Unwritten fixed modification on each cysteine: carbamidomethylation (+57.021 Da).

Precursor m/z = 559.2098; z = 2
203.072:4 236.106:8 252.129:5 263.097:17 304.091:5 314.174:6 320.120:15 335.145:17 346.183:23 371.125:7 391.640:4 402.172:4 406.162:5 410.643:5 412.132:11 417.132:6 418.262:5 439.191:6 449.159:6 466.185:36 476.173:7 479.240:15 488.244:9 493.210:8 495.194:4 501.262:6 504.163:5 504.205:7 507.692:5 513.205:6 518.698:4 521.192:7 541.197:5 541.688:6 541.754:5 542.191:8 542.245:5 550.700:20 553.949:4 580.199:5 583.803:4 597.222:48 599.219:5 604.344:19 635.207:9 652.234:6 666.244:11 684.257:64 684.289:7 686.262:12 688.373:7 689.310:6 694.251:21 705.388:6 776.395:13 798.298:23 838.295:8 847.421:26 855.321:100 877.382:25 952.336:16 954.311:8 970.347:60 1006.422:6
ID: FDGNSMMCR [99%]
Elemental formula: C43H68N14O15S3
Error: -9.0 ppm
Explained intensity: 57%
Bonds covered: 7 of 8
Precursor neutral mass: 1116.405 Da
Order not shown by the fragments: C8-R9
Fragment ions:
b2	263.097
b3	320.120
y2	335.145
b4-NH3	417.132
y3-NH3	449.159
y3	466.185
b5-NH3	504.163
b5	521.192
prec-NH3(2+)	550.700
y4-NH3	580.199
y4	597.222
b6-NH3	635.207
b6	652.234
y5-H2O	666.244
y5	684.257
y6	798.298
y7-NH3	838.295
y7	855.321
y8-H2O	952.336
y8	970.347

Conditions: Proteins were cut into peptides with trypsin.